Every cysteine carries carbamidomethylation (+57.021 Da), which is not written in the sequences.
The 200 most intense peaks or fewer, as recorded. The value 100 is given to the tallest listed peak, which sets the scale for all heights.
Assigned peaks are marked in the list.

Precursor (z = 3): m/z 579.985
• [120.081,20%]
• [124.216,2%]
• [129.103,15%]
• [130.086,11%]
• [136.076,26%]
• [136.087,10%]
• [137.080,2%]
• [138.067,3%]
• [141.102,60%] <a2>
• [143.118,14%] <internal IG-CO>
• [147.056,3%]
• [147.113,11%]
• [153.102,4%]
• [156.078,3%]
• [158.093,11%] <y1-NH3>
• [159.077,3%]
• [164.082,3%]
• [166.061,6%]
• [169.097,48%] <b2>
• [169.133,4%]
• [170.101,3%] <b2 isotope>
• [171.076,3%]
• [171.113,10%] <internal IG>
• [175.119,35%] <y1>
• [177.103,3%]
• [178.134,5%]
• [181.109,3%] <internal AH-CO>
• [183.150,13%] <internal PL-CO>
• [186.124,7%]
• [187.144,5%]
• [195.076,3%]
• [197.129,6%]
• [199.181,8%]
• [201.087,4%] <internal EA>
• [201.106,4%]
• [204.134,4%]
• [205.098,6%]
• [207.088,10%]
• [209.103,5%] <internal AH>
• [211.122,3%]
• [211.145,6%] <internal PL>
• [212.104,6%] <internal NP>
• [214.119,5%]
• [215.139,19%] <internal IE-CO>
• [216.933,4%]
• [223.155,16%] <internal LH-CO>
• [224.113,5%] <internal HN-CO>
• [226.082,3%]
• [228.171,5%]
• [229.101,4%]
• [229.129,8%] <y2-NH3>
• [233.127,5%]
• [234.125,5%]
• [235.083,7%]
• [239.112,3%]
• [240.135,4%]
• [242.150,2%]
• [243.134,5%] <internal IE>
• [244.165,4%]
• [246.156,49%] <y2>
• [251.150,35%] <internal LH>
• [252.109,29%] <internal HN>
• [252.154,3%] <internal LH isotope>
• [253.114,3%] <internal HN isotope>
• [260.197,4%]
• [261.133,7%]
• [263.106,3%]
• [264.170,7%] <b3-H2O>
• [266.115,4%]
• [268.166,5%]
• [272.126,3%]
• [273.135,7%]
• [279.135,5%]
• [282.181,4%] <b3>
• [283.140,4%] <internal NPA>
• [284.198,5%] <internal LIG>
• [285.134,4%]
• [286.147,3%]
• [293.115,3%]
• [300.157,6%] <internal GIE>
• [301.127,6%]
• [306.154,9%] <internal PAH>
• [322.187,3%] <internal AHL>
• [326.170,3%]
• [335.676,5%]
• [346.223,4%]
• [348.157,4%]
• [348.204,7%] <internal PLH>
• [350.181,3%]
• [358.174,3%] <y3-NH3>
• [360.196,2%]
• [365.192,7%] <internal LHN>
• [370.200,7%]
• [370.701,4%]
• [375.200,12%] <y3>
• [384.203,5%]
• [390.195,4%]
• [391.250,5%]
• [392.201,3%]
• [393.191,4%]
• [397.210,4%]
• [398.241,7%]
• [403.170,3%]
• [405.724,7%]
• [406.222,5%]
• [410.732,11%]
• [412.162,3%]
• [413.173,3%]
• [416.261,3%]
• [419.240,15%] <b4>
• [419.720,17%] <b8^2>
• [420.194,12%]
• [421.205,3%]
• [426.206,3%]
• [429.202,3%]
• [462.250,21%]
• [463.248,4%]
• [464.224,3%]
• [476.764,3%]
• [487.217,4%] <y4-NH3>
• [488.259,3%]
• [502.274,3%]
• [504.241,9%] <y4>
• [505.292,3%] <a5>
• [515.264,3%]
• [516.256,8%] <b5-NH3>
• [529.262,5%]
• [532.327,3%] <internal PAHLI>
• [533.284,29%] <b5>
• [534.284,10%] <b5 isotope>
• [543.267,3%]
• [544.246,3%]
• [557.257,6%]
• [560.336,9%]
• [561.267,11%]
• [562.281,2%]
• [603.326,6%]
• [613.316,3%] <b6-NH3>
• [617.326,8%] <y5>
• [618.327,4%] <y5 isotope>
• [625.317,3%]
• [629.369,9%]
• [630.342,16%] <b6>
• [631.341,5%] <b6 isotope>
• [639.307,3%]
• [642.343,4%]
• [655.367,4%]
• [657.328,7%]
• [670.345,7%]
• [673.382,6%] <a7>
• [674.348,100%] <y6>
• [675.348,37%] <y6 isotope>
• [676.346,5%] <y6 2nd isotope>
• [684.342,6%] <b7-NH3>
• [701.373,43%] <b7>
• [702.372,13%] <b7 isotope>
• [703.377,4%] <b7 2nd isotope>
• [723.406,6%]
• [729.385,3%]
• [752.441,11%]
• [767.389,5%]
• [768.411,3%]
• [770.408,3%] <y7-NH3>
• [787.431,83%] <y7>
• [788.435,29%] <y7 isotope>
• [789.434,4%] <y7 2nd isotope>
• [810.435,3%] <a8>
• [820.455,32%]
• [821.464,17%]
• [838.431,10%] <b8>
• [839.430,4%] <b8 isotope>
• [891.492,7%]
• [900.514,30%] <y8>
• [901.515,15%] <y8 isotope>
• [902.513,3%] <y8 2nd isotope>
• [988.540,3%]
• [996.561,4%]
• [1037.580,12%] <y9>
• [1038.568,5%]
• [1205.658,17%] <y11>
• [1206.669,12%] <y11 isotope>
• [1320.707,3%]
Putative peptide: APLHNPAHLIGIEEAR
Est. probability: 99%
Modifications: none
Molecular formula: C77H124N24O22
Monoisotopic mass: 1736.9322 Da
Cleavages seen: 14 of 15
Protein's organism: Proteus mirabilis
Order not fixed by the main ion series: A1-P2

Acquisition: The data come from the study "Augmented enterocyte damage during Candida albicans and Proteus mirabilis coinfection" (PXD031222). The study covers Candida albicans and Proteus mirabilis HI4320. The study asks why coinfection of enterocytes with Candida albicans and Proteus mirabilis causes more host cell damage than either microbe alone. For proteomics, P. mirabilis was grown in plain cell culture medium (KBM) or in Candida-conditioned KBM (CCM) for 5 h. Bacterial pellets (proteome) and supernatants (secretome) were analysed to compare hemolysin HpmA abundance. Recorded for this sample: strain: HI4320; medium: KBM cell culture medium; treatment: none (unconditioned medium); time: 5 h. Peptides were generated by digestion with trypsin. The mass spectrometer used for acquisition was Q Exactive HF.